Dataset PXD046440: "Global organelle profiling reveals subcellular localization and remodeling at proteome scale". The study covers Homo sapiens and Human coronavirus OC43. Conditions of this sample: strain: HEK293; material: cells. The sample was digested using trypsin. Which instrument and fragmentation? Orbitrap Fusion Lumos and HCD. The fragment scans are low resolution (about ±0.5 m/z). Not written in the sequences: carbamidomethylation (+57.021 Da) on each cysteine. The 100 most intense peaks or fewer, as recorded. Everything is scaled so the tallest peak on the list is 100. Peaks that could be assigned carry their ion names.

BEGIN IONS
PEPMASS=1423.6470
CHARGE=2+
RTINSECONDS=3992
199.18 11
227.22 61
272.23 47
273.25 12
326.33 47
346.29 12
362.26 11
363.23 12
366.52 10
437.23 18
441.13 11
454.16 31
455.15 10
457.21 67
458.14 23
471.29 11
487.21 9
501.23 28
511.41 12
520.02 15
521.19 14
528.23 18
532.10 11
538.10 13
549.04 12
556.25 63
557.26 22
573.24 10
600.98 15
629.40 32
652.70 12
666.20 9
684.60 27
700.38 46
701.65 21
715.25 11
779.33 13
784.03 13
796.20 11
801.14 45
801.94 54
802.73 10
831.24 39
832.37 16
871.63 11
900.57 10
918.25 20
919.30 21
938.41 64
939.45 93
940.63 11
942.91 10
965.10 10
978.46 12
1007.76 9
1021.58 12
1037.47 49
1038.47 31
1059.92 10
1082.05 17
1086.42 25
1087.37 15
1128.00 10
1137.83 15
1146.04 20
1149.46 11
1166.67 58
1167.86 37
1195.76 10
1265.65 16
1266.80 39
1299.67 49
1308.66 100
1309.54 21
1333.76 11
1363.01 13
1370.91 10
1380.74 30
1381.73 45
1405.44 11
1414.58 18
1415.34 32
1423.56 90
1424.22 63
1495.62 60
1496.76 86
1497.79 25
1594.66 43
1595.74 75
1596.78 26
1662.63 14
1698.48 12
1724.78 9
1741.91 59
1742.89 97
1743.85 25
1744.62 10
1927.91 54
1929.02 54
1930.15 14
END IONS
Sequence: unassigned
Measured neutral mass: 2845.279 Da